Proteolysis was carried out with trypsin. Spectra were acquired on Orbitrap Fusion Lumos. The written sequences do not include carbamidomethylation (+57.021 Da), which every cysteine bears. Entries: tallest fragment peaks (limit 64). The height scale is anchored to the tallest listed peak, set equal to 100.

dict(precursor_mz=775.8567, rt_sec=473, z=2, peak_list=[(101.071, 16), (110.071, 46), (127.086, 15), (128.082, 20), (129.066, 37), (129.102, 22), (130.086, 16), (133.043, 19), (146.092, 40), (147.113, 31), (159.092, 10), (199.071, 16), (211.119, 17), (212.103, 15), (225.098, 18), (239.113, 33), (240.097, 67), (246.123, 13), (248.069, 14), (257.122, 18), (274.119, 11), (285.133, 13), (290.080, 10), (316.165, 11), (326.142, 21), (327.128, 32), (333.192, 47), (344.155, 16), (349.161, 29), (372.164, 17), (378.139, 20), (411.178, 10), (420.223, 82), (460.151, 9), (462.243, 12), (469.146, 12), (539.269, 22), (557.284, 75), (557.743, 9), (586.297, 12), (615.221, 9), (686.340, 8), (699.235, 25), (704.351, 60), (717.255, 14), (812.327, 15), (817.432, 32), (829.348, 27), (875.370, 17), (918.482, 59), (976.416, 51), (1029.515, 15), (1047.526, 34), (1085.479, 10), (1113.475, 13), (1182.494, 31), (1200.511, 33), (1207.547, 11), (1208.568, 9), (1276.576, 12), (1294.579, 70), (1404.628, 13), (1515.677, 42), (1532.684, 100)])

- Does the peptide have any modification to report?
  No modifications to list.

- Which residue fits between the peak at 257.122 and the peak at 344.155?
  The gap equals 87.033 and corresponds to serine (S), which has a residue mass of 87.032.

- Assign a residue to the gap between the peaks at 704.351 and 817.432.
  That is a gap of 113.081, so it matches leucine or isoleucine (L/I) (residue mass 113.084).

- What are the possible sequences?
  QQSCETLFHSWK - 0.99

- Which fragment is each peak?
  420.223 is y3, 557.284 is y4, 1294.579 is y10, 240.097 is b2-NH3, 704.351 is y5, 918.482 is y7, 976.416 is b8-H2O, 333.192 is y2, 110.071 is Imm-H, 1047.526 is y8, 239.113 is b2-H2O, 1200.511 is b10-H2O, 327.128 is b3-NH3, 817.432 is y6, 147.113 is y1, 829.348 is b7-H2O, 539.269 is y4-H2O, 129.102 is y1-H2O, 326.142 is b3-H2O, 133.043 is Imm-C(cam), 257.122 is b2, 225.098 is internal-HS, 372.164 is internal-FHS, 344.155 is b3, 130.086 is y1-NH3, 101.071 is a1, 1029.515 is y8-H2O, 248.069 is internal-SC, 717.255 is b6-NH3, 285.133 is internal-FH, 1113.475 is b9-H2O, 246.123 is internal-SW-CO, 1276.576 is y10-H2O, 274.119 is internal-SW, 1207.547 is y9, 316.165 is a3, 411.178 is internal-HSW, 159.092 is Imm-W, 290.080 is internal-CE, 615.221 is b5-H2O, 686.340 is y5-H2O